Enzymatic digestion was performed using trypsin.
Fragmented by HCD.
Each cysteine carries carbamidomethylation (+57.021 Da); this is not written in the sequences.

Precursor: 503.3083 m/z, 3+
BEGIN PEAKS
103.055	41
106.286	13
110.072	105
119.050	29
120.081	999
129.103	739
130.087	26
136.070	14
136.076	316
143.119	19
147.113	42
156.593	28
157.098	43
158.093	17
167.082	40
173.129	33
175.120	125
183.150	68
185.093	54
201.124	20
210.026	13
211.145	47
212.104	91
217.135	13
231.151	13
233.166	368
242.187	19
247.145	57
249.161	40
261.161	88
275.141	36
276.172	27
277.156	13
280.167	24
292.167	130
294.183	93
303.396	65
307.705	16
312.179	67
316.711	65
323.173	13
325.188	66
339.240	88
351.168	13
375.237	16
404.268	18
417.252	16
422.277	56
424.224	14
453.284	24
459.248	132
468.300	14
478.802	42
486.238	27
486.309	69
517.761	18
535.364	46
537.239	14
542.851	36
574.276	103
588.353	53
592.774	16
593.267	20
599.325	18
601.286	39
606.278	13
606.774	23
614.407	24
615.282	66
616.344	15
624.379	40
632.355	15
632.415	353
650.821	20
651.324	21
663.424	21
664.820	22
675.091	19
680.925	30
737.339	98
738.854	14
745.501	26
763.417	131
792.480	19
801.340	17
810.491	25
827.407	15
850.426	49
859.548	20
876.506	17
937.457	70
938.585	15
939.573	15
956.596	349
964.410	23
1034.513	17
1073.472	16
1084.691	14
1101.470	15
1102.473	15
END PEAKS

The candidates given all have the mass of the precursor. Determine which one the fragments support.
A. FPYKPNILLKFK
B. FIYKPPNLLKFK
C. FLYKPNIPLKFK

Answer: C (FLYKPNIPLKFK). Compare the matched b and y ions: 5 for A, 14 for B and 19 for C.

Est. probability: 99%
Identified fragments:
imm F 120.081
y1-H2O 129.103
a2 233.166
y5 632.415
y8 956.596
imm Y 136.076
b6 763.417
int YK 292.167
y2 294.183
int PN 212.104
int PLK 339.240
b2 261.161
int PLKF 486.309
int IP-CO 183.150
b5 2+ 325.188
y5 2+ 316.711
y3 422.277
int IP 211.145
y4 535.364
y1 147.113
y8 2+ 478.802
y10 2+ 624.379
y9 2+ 542.851
y11 2+ 680.925
y2-H2O 276.172
y1-NH3 130.087
y6 745.501
int KPNI 453.284
int PNIPLK 663.424
y7 859.548
int LK 242.187
y3-H2O 404.268
b7 876.506
y8-NH3 939.573
b3 424.224
y9 1084.691
y2-NH3 277.156